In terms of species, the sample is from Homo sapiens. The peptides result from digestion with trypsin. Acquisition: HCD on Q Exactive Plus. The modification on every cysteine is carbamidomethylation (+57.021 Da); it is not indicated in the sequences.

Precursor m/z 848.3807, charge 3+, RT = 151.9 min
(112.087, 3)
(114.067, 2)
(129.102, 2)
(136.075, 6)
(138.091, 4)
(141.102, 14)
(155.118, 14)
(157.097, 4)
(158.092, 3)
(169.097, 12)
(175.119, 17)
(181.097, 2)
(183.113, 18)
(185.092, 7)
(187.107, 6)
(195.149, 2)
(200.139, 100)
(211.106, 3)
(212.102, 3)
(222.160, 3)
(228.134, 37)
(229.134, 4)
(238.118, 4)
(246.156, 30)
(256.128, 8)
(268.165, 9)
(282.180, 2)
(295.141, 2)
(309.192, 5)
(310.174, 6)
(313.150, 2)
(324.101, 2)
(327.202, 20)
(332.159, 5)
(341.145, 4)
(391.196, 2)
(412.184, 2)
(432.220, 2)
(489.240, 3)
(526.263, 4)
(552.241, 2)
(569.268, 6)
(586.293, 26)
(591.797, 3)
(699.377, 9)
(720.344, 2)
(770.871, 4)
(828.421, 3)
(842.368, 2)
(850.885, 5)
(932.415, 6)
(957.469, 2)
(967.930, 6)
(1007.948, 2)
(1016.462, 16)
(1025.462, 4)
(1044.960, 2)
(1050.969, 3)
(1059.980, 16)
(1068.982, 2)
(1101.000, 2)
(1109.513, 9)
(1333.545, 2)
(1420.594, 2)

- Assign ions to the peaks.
  R-NH3 immonium (112.087); Y immonium (136.075); int PA-CO (141.102); int SP-CO (157.097); y1-NH3+ (158.092); int PA (169.097); y1+ (175.119); int SP (185.092); int VS (187.107); a2+ (200.139); b2-NH3+ (211.106); int PGG (212.102); b2+ (228.134); int SPA-H2O (238.118); y2+ (246.156); int SPA (256.128); int IPG (268.165); b3-H2O+ (309.192); b3-NH3+ (310.174); int YC (324.101); b3+ (327.202); int PAY (332.159); int PGGE (341.145); int PGGEA (412.184); y4+ (432.220); y5+ (489.240); y6-NH3+ (569.268); y6+ (586.293); y11-H3PO4++ (591.797); y7+ (699.377); y13-H3PO4++ (720.344); y14-H3PO4++ (770.871); y8+ (828.421); precursor-H2O+++ (842.368); y15-H3PO4++ (850.885); y16-H3PO4++ (932.415); y9+ (957.469); y17-H3PO4++ (967.930); y18-H3PO4++ (1016.462); y19-H3PO4++ (1059.980); y20-H3PO4++ (1109.513)

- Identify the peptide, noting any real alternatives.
  NLVSPAYCTQES(ph)REEIPGGEAR [confident, 98%]

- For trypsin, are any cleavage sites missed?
  The chain stayed uncut after R13, which makes 1.

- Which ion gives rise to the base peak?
  Assignment for m/z 200.139: a2+, i.e. the first 2 residues (NL), charge 1+, minus CO.

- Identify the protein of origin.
  Gamma-taxilin (TXLNG, Q9NUQ3), residues 94 to 115.

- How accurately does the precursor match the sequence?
  Using the theoretical m/z of 848.3793, one obtains an error of +1.7 ppm.